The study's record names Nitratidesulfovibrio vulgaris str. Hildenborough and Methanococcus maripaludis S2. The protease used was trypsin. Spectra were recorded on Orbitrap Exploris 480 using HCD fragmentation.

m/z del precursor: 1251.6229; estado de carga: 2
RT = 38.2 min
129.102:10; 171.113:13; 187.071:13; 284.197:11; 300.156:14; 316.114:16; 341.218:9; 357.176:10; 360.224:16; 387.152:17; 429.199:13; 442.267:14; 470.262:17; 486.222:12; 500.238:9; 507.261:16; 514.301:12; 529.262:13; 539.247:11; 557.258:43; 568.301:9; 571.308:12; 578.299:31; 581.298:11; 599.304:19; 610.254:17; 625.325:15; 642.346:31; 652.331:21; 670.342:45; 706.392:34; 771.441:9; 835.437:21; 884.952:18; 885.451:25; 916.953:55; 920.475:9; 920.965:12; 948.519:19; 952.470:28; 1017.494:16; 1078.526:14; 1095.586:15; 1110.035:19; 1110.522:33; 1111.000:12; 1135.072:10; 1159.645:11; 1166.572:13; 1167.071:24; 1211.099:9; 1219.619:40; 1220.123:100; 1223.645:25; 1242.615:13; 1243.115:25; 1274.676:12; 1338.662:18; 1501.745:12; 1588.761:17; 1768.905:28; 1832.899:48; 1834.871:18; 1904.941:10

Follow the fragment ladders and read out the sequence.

The precursor at m/z 1251.6229, charge 2+, has a neutral mass of 2501.231 Da.

y series from the C-terminal end, starting value H2O + H+ (19.018):
y(n) 360.224: +341.206 = a gap, left open
y(n) 507.261: +147.037 = M(+15.99)
y(n) 578.299: +71.038 = A
y(n) 706.392: +128.093 = K
y(n) 835.437: +129.045 = E
y(n) 948.519: +113.082 = L/I
y(n) 1095.586: +147.067 = F
y(n) 1223.645: +128.059 = Q
y(n) 1338.662: +115.017 = D
y(n) 1501.745: +163.083 = Y
y(n) 1588.761: +87.016 = S
y(n) 1832.899: +244.138 = maybe F + P, or L/I + M; order not shown
Interval from the last y ion to the full peptide (MH+): 669.34 = a gap, left open

b-ion ladder, read starting at the N-terminus, from a single proton (1.007):
b2 171.113: +170.106 = maybe A + V, or G + L/I; order not shown
b3 284.197: +113.084 = L/I
b4 341.218: +57.021 = G
b5 470.262: +129.044 = E
b6 599.304: +129.042 = E
b7 670.342: +71.038 = A

What the steps support is (170.106 Da)LGEEA(244.138 Da)SYDQFLEKAM(ox)(341.206 Da); they leave the rest open. L stands for leucine or isoleucine, which have the same mass.

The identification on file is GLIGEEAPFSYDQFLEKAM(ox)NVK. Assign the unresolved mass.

170.106 Da is GL, whose residues add up to 170.106.
244.138 Da is PF, whose residues add up to 244.121.
341.206 Da is NVK, whose residues add up to 341.206.
The peptide's calculated mass is 2501.215 Da.

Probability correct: 99%
Explained peaks: 360.22 y3, 507.26 y4, 578.30 y5, 706.39 y6, 835.44 y7, 948.52 y8, 1095.59 y9, 1223.65 y10, 1338.66 y11, 1501.75 y12, 1588.76 y13, 1832.90 y15, 916.95 y15(2+), 952.47 y16(2+), 1110.04 y19(2+), 1166.57 y20(2+), 171.11 b2, 284.20 b3, 341.22 b4, 470.26 b5, 599.30 b6, 670.34 b7, 129.10 y1-H2O, 514.30 y5-CH4SO, 771.44 y7-CH4SO, 1159.65 y10-CH4SO, 1274.68 y11-CH4SO, 1768.91 y15-CH4SO, 884.95 y15-CH4SO(2+), 920.48 y16-CH4SO(2+), 581.30 b6-H2O, 652.33 b7-H2O, 442.27 a5, 571.31 a6, 642.35 a7, 1219.62 parent-CH4SO(2+), 1242.62 parent-H2O(2+), 1243.12 parent-NH3(2+), 187.07 int(GE), 300.16 int(IGE), 316.11 int(GEE), 387.15 int(GEEA), 429.20 int(IGEE), 610.25 int(PFSYD), 885.45 y15-CH4SO(2+) 13C, 1167.07 y20(2+) 13C, 1220.12 parent-CH4SO(2+) 13C